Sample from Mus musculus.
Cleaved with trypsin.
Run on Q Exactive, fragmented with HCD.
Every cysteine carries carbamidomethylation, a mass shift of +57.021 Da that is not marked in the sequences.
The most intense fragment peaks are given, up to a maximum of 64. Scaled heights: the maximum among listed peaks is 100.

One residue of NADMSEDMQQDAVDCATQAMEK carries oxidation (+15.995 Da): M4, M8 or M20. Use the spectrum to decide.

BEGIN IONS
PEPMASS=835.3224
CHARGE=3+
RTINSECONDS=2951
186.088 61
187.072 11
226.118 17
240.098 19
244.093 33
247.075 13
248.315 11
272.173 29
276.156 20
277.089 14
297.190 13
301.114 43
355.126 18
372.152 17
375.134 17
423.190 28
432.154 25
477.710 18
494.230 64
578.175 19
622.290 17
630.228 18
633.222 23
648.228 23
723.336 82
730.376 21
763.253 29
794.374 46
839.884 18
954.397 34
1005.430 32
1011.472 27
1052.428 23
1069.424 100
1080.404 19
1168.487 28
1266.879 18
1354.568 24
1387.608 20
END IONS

The residue carrying it is M20: NADMSEDMQQDAVDCATQAM[Oxidation]EK. The fragment evidence, y4 at 494.230, y6 at 723.336 and y9 at 1069.424, agrees with M20 but not with M8. The ions y4 at 494.230, y6 at 723.336 and y9 at 1069.424 fit M20 and not M4.

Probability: 0.90
Assignments: 276.156 [y2], 423.190 [y3], 494.230 [y4], 622.290 [y5], 723.336 [y6], 794.374 [y7], 954.397 [y8], 477.710 [y8++], 1069.424 [y9], 1168.487 [y10], 1354.568 [y12], 186.088 [b2], 301.114 [b3], 432.154 [b4], 648.228 [b6], 763.253 [b7], 730.376 [y7-CH4SO], 1005.430 [y9-CH4SO], 630.228 [b6-H2O], 187.072 [int AD], 244.093 [int QD], 247.075 [int DM], 372.152 [int QQD], 375.134 [int DMQ]